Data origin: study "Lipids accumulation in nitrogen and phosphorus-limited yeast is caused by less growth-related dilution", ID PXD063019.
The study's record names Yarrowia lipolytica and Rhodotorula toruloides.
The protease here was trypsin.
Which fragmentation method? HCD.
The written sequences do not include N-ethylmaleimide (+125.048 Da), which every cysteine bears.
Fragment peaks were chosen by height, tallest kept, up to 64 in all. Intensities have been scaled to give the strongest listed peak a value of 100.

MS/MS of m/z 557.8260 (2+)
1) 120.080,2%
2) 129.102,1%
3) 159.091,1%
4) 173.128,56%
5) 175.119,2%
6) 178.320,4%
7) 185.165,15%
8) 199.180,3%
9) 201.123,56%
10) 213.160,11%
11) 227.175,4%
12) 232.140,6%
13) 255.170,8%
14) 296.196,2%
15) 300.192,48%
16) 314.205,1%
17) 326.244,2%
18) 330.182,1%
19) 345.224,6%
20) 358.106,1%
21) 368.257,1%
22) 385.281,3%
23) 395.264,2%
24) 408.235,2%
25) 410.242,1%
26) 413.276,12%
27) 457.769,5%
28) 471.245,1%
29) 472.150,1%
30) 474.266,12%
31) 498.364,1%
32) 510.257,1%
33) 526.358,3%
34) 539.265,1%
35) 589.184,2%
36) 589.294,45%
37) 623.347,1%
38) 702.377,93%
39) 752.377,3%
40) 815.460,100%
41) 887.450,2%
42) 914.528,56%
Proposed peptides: {"SLVILDELGR": "unlikely", "SLVLLDELGR": "unlikely", "SLVIIDELGR": "unlikely"}
Precursor neutral mass: 1113.637 Da
Identified fragments, assuming the first: 175.119 (y1), 232.140 (y2), 345.224 (y3), 474.266 (y4), 589.294 (y5), 702.377 (y6), 815.460 (y7), 408.235 (y7²⁺), 914.528 (y8), 457.769 (y8²⁺), 201.123 (b2), 300.192 (b3), 413.276 (b4), 526.358 (b5), 395.264 (b4-H2O), 173.128 (a2), 385.281 (a4), 498.364 (a5), 185.165 (internal LV-CO), 199.180 (internal IL-CO), 213.160 (internal LV), 227.175 (internal IL), 326.244 (internal LVI), 471.245 (internal ILDE)